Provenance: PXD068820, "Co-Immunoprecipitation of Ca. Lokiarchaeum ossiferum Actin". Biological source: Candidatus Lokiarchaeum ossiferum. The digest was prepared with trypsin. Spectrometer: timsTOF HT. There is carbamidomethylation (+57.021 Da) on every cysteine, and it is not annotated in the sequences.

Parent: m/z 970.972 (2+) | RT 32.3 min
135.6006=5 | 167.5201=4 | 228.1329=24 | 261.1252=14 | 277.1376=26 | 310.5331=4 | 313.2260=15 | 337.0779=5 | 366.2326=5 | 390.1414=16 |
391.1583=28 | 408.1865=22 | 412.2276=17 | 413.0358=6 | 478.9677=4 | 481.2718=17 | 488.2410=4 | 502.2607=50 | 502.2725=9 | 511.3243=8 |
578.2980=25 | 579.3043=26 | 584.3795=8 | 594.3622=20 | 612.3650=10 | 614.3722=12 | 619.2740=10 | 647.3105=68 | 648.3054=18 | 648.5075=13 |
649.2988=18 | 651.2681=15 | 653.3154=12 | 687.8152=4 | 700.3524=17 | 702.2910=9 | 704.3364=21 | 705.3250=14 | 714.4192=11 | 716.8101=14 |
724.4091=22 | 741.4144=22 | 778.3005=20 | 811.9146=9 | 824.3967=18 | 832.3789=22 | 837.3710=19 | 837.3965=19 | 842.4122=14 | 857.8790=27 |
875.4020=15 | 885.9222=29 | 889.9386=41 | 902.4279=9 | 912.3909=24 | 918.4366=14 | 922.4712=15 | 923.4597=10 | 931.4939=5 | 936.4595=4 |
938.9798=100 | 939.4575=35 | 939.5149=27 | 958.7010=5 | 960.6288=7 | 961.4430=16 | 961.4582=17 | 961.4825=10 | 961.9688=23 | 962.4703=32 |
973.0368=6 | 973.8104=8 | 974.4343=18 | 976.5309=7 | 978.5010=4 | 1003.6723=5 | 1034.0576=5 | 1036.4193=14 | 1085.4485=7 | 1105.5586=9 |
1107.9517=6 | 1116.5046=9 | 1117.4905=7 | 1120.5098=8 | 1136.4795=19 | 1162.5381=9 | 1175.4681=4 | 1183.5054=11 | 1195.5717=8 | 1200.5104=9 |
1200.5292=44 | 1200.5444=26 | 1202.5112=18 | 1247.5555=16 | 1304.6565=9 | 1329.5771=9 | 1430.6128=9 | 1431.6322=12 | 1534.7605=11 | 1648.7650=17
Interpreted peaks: 228.1329 b3 | 391.1583 y3-NH3 | 408.1865 y3 | 511.3243 b6 | 578.2980 y5 | 584.3795 a7 | 594.3622 b7-H2O | 612.3650 b7 | 741.4144 b8 | 824.3967 b17++ | 837.3710 y8 | 885.9222 y17++ | 961.9688 prec-H2O++ | 962.4703 prec-NH3++ | 974.4343 y9 | 1085.4485 y10-H2O | 1183.5054 y11-NH3 | 1200.5292 y11 | 1329.5771 y12 | 1430.6128 y13
Peptide candidates:
* IGGIGITEPEHGSDAVNM[+15.9949]K (0.99)
Mods: oxidation on M18 | Protein: Crotonobetainyl-CoA reductase (NEF87_003131, A0ABY6HW85) | Location: 148-166 | Taxon: Candidatus Lokiarchaeum | Observed mass: 1939.929 Da